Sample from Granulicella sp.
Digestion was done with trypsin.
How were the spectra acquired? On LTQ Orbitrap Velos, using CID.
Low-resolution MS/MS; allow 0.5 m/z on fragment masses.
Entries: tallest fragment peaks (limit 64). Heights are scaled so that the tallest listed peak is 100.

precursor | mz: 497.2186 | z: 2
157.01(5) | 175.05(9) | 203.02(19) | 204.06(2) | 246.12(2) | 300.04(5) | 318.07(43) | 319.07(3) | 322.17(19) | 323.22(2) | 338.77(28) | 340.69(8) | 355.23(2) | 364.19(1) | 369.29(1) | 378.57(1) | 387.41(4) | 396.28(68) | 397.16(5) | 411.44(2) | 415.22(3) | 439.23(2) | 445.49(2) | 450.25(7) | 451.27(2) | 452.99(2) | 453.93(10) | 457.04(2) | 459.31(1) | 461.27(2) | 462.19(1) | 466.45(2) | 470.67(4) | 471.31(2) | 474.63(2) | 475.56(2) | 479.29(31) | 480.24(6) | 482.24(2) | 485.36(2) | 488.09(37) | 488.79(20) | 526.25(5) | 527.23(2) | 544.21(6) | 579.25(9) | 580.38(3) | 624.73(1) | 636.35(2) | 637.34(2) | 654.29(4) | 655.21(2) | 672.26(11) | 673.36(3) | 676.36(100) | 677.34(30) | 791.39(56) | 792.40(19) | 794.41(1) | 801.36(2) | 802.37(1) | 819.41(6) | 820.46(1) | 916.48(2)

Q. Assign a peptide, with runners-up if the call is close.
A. SDDPEQFR
Match confidence: 99%
Runners-up: none close

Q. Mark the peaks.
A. y1-H2O 157.01, a2 or y1 175.05, b2 203.02, b3-H2O 300.04, b3 318.07, y2 322.17, y5++ 338.77, y6++ 396.28, b4 415.22, y3 450.25, y3 iso1 451.27, y7++ 453.93, precursor-H2O++ 488.09, b5-H2O 526.25, b5-H2O iso1 527.23, b5 544.21, y4 579.25, y4 iso1 580.38, b6-H2O 654.29, b6 672.26, b6 iso1 673.36, y5 676.36, y5 iso1 677.34, y6 791.39, y6 iso1 792.40, b7 819.41, b7 iso1 820.46

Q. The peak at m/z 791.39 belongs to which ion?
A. What appears at m/z 791.39 is y6, namely the last 6 residues (DPEQFR), charge 1+.